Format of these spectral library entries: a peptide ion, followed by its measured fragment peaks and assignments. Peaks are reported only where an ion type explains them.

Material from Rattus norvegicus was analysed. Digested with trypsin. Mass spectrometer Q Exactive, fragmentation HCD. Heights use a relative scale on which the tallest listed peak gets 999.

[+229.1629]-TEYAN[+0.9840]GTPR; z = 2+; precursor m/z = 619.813
112.087	73	R-NH3 immonium
158.092	65	y1-NH3
175.119	375	y1
230.170	558	intact tag
255.145	937	y2-NH3
272.171	264	y2
303.223	88	a1
331.217	97	b1
412.229	318	y4-H2O
430.240	999	y4
460.257	315	b2
595.329	65	a3
610.807	63	precursor-H2O^2
623.325	311	b3
694.360	221	b4
779.369	88	y7
809.387	771	b5
866.411	290	b6
939.460	83	a7
967.457	58	b7
Confidence in the match: 99%

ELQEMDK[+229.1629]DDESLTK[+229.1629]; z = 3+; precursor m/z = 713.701
101.071	484	Q immonium
102.055	100	a1
104.053	86	M immonium
215.139	644	a2
225.123	267	b2-H2O
230.113	55	internal QE-CO
230.170	636	intact tag
231.061	31	internal DD
240.098	65	internal QE-H2O
242.150	108	internal LQ
243.134	73	b2
258.108	238	internal QE
353.181	321	b3-H2O
371.192	76	b3
376.276	500	y1
473.292	142	internal DK[+229.1629]
477.323	999	y2
482.223	102	b4-H2O
500.234	63	b4
588.319	162	internal DK[+229.1629]D
590.407	348	y3
659.428	31	y4-H2O
677.439	447	y4
697.401	392	y8^2
703.347	148	internal DK[+229.1629]DD
719.357	62	internal MDK[+229.1629]D
745.908	63	y9-H2O^2
754.913	320	y9^2
788.469	89	y5-H2O
806.482	190	y5
811.427	31	y10-H2O^2
820.434	340	y10^2
875.948	111	y11-H2O^2
884.954	310	y11^2
921.510	133	y6
940.473	121	y12-NH3^2
948.982	99	y12^2
1036.535	105	y7
Confidence in the match: 99%

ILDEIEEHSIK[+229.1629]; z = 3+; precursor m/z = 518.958
102.055	63	E immonium
110.071	458	H immonium
183.113	29	internal SI-H2O
199.180	663	a2
201.123	47	internal SI
215.139	73	internal EI-CO
217.082	129	internal DE-CO
225.098	71	internal HS
227.175	128	b2
229.118	173	internal LD
230.170	157	intact tag
241.082	24	internal EE-H2O
243.134	128	internal EI
245.076	477	internal DE
249.098	64	internal EH-H2O
259.092	49	internal EE
267.108	102	internal EH
336.130	39	internal EHS-H2O
340.150	36	internal LDE-H2O
342.202	31	b3
348.223	188	y4-H2O^2
354.140	27	internal EHS
354.165	23	internal EIE-H2O
357.228	295	y4^2
358.160	298	internal LDE
372.176	39	internal EIE
376.275	615	y1
378.140	53	internal EEH-H2O
396.151	52	internal EEH
412.744	86	y5-H2O^2
421.750	39	y5^2
443.250	23	a4
471.245	25	b4
477.266	93	y6-H2O^2
486.271	77	y6^2
487.203	79	internal DEIE
489.359	390	y2
542.813	97	y7^2
558.381	54	y3-H2O
576.391	999	y3
598.329	48	y8-H2O^2
607.334	45	y8^2
655.842	50	y9-H2O^2
664.847	147	y9^2
695.439	52	y4-H2O
713.450	417	y4
721.389	61	y10^2
824.482	54	y5-H2O
842.492	184	y5
953.521	46	y6-H2O
971.534	174	y6
Confidence in the match: 99%

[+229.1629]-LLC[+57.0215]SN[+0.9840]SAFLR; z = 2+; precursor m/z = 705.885
120.081	346	F immonium
158.092	44	y1-NH3
175.119	538	y1
230.170	960	intact tag
271.176	154	y2-NH3
315.259	188	a1
343.254	319	b1
418.244	51	y3-NH3
456.338	167	b2
593.340	999	y5
616.369	70	b3
703.400	45	b4
708.362	42	y6
818.427	353	b5
905.459	68	b6
955.433	51	y8
976.492	63	b7
1068.508	163	y9
1123.558	90	b8
Confidence in the match: 99%

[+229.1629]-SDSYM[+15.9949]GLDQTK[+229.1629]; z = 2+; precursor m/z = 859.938
230.170	298	intact tag
289.207	21	a1
317.202	65	b1
376.275	173	y1
404.234	22	a2
432.228	195	b2
460.294	13	y2-NH3
477.322	81	y2
491.266	23	a3
519.260	86	b3
587.372	17	y3-H2O
588.354	39	y3-NH3
605.382	211	y3
654.329	245	a4
682.325	102	b4
703.380	12	y4-NH3
720.407	61	y4
765.359	55	b5-CH4SO
822.383	14	b6-CH4SO
827.938	999	precursor-CH4SO^2
833.486	20	y5
850.930	22	precursor-H2O^2
890.508	55	y6
935.460	21	b7-CH4SO
973.550	81	y7-CH4SO
1050.492	172	b8-CH4SO
1114.484	37	b8
1223.644	65	y9-CH4SO
1279.595	15	b10-CH4SO
Confidence in the match: 99%